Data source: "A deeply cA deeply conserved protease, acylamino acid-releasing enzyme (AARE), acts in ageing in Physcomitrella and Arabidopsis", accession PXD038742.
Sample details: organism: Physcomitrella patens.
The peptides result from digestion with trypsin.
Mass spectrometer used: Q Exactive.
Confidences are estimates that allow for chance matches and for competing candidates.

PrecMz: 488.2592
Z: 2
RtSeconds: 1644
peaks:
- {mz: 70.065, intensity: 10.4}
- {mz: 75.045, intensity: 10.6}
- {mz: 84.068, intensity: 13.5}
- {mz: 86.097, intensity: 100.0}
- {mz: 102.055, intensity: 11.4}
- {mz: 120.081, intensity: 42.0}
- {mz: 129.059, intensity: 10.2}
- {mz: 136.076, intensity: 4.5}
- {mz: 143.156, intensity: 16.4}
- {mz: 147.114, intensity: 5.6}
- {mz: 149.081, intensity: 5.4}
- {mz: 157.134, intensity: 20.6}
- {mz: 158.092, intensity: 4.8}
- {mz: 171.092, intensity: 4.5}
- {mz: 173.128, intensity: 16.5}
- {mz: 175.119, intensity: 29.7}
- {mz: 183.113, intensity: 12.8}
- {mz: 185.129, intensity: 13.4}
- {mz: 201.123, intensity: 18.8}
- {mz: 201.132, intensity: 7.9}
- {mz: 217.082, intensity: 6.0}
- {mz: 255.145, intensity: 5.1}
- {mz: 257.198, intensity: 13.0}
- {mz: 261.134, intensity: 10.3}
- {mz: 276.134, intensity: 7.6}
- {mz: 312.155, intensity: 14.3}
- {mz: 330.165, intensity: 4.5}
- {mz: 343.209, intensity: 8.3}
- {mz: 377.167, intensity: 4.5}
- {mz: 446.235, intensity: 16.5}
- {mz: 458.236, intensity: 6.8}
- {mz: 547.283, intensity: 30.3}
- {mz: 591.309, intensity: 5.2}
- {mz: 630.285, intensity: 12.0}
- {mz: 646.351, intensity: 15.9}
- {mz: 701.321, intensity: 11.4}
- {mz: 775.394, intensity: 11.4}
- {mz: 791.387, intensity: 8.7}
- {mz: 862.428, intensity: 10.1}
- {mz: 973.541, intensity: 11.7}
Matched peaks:
86.097  imm. L/I
102.055  imm. E
158.092  y1-NH3
173.128  a2
175.119  y1
183.113  b2-H2O
201.123  b2
217.082  int SE
312.155  b3-H2O
330.165  b3
446.235  y4
547.283  y5
646.351  y6
775.394  y7
862.428  y8
Likeliest peptide: ISEVTGVDR (confidence 0.99)
PTMs: none; Calculated monoisotopic mass: 974.5033 Da; Mass error: +0.6 ppm; Order not fixed by the main ion series: G6-D8